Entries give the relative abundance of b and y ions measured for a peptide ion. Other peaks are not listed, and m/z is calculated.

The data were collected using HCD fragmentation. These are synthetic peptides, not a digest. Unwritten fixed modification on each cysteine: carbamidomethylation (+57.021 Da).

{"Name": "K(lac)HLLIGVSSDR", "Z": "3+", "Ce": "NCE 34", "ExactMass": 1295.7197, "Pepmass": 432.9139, "MZ": [464.210, 451.266, 338.182, 620.300, 175.119, 564.350, 377.178, 734.456, 563.278, 290.146, 677.434, 733.384, 232.609, 480.280, 833.524], "intensity": [999, 653, 555, 434, 352, 308, 209, 173, 98, 72, 29, 22, 18, 12, 11], "annotation": ["y4", "b3", "b2", "y6", "y1", "b4", "y3", "b6", "y5", "y2", "b5", "y7", "y4++", "y9++", "b7"]}

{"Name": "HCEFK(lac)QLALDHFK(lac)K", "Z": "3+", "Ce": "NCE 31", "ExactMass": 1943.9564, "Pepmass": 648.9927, "MZ": [930.504, 859.467, 631.356, 746.383, 147.113, 1043.588, 347.229, 494.297, 430.237, 316.182, 465.756, 522.298, 373.695, 1171.647, 686.385, 799.875, 759.919, 899.933, 1518.832, 586.327, 824.441, 508.237, 1371.763, 600.298, 451.695], "intensity": [999, 930, 568, 525, 523, 485, 433, 391, 309, 255, 253, 181, 153, 105, 87, 45, 34, 23, 20, 18, 16, 12, 11, 10, 5], "annotation": ["y7", "y6", "y4", "y5", "y1", "y8", "y2", "y3", "y6++", "y4++", "y7++", "y8++", "y5++", "y9", "y10++", "b12++", "y11++", "b13++", "y11", "y9++", "y12++", "b7++", "y10", "b9++", "b6++"]}

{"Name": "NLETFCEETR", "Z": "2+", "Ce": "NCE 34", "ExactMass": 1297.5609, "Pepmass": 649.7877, "MZ": [1071.441, 942.399, 841.351, 694.282, 228.134, 276.167, 357.177, 175.119, 534.252, 405.209, 458.225, 421.179, 1184.525, 347.645, 471.703], "intensity": [999, 805, 378, 368, 327, 229, 174, 158, 119, 93, 23, 18, 15, 15, 6], "annotation": ["y8", "y7", "y6", "y5", "b2", "y2", "b3", "y1", "y4", "y3", "b4", "y6++", "y9", "y5++", "y7++"]}

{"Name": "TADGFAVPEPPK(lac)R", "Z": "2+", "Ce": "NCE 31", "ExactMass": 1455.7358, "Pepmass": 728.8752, "MZ": [173.092, 795.436, 569.341, 1169.631, 175.119, 965.541, 288.119, 894.504, 563.246, 345.140, 888.410, 492.209, 662.314, 678.351, 585.319, 483.274, 1284.658], "intensity": [999, 946, 486, 323, 277, 208, 143, 142, 123, 108, 58, 31, 22, 21, 19, 18, 15], "annotation": ["b2", "y6", "y4", "y10", "y1", "y8", "b3", "y7", "b6", "b4", "b9", "b5", "b7", "y12++", "y10++", "y8++", "y11"]}

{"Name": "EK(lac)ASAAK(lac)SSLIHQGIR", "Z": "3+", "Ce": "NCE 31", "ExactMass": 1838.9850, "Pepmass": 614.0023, "MZ": [1010.574, 610.342, 755.920, 720.402, 605.849, 175.119, 330.166, 923.542, 676.886, 473.283, 641.367, 345.224, 723.426, 505.791, 1210.690, 401.203, 305.675, 836.510, 488.235, 415.716, 288.203, 462.275, 830.425, 1281.727, 684.362, 748.391, 559.272, 362.217, 315.658, 1117.573, 855.979, 418.759, 1352.765], "intensity": [999, 983, 959, 919, 765, 671, 555, 548, 525, 491, 452, 312, 293, 280, 206, 170, 160, 158, 140, 94, 72, 72, 66, 53, 49, 38, 27, 26, 24, 19, 16, 13, 12], "annotation": ["y9", "y5", "y14++", "y13++", "y10++", "y1", "b2", "y8", "y12++", "y4", "y11++", "y3", "y6", "y9++", "y10", "b3", "y5++", "y7", "b4", "b7++", "y2", "y8++", "b7", "y11", "b12++", "b13++", "b5", "y6++", "b6++", "b10", "y15++", "y7++", "y12"]}

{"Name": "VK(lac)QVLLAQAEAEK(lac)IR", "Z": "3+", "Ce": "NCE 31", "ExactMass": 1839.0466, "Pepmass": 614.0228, "MZ": [688.399, 817.441, 888.479, 175.119, 753.487, 640.403, 617.362, 527.319, 428.250, 377.247, 1016.537, 412.766, 824.524, 488.319, 320.705, 300.192, 512.313, 288.203, 1087.574, 1023.620, 508.772, 833.475, 1152.662, 264.163, 1352.742, 1200.658], "intensity": [999, 955, 937, 772, 760, 726, 504, 444, 431, 352, 328, 287, 233, 225, 220, 217, 173, 162, 99, 38, 23, 14, 13, 10, 7, 6], "annotation": ["y5", "y6", "y7", "y1", "b6", "b5", "y4", "b4", "b3", "b6++", "y8", "b7++", "b7", "y3", "b5++", "b2", "b9++", "y2", "y9", "b9", "y8++", "b14++", "b10", "b4++", "b12", "y10"]}

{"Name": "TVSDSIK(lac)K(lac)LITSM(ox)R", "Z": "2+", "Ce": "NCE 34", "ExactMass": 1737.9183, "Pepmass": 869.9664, "MZ": [510.234, 1136.634, 936.518, 623.318, 736.402, 201.123, 409.186, 175.119, 1538.809, 603.298, 1336.750, 288.155, 803.415, 403.182, 1249.718, 1451.777, 490.214, 568.821, 322.154, 1116.615, 1003.531], "intensity": [999, 625, 618, 609, 584, 559, 382, 377, 200, 143, 123, 120, 119, 117, 108, 100, 92, 91, 86, 31, 29], "annotation": ["y4", "y8", "y7", "y5", "y6", "b2", "y3", "y1", "y12", "b6", "y10", "b3", "b7", "b4", "y9", "y11", "b5", "y8++", "y2", "b9", "b8"]}